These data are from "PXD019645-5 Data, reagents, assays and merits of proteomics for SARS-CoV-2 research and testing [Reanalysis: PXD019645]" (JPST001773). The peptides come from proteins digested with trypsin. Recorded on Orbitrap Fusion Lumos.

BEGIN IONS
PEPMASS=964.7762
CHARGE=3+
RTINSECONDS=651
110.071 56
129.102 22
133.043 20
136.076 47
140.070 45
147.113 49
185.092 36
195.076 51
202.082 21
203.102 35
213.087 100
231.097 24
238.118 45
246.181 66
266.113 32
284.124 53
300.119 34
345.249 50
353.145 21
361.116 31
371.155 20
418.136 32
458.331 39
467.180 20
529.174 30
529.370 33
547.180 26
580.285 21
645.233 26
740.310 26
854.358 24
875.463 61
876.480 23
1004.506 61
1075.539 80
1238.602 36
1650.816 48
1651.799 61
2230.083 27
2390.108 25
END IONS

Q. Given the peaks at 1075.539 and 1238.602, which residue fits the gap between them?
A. A residue mass of 163.063, that of tyrosine (Y), matches the observed gap of 163.063.

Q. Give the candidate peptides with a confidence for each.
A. ETASNC[Carbamidomethyl]NGSLAHPSDLYAEGC[Carbamidomethyl]EALVVK
Probability: 0.99

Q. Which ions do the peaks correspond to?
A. immonium H at 110.07, y1-H2O at 129.10, immonium C(cam) at 133.04, immonium Y at 136.08, y1 at 147.11, internal-PS at 185.09, internal-SN at 202.08, a2 at 203.10, b2-H2O at 213.09, b2 at 231.10, y2 at 246.18, b3-H2O at 284.12, internal-PSD at 300.12, y3 at 345.25, internal-C[Carbamidomethyl]EA at 361.12, b4-H2O at 371.16, internal-AEGC[Carbamidomethyl] at 418.14, y4 at 458.33, y5 at 529.37, b6-H2O at 645.23, y8 at 875.46, y9 at 1004.51, y10 at 1075.54, y11 at 1238.60, y15 at 1650.82, y21 at 2230.08, y22 at 2390.11

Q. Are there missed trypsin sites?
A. Zero.

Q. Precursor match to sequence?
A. Computed m/z 964.7761, giving +0.1 ppm error.

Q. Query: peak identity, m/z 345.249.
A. m/z 345.249 = y3; the last 3 residues (VVK), charge 1+.

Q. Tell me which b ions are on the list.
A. b2.